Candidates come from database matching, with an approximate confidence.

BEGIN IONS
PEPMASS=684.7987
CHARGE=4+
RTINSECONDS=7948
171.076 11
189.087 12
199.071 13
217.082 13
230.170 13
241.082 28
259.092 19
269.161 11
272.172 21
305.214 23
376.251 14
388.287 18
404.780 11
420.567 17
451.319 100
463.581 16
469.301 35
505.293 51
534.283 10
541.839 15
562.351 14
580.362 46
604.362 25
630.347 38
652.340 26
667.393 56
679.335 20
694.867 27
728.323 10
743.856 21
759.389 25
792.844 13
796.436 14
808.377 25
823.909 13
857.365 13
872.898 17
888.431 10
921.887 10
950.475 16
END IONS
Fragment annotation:
m/z 451.319: y1 +K[+304.2071]
m/z 580.362: y2 +E
m/z 667.393: y3 +S
m/z 796.436: y4 +E
m/z 404.780: b2++ +[+304.2071]-K[+304.2071]A
m/z 469.301: b3++ +E
m/z 562.351: y2-H2O
m/z 728.323: b7-H3PO4++
m/z 792.844: b8-H3PO4++
m/z 857.365: b9-H3PO4++
m/z 921.887: b10-H3PO4++
m/z 305.214: tag ion
Putative peptide: [+304.2071]-K[+304.2071]AES[+79.9663]S[+79.9663]S[+79.9663]DEEEESEK[+304.2071] (secure)
PTMs: a TMTpro tag on the N-terminus, a TMTpro tag on K1, phosphorylation on S4, phosphorylation on S5, phosphorylation on S6 and a TMTpro tag on K14
Molecular formula: C85[13C]21H176N19[15N]6O51P3
Bonds covered: 6 of 13
Taxon: Homo sapiens
Precursor neutral mass: 2735.166 Da
Residues whose order the peaks leave open: K1-A2, S4-E10

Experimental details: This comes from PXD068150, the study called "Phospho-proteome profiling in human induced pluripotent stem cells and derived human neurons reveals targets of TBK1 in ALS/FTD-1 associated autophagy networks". The sample material stems from Homo sapiens. Proteins were cut into peptides with trypsin. The fragmentation method was HCD.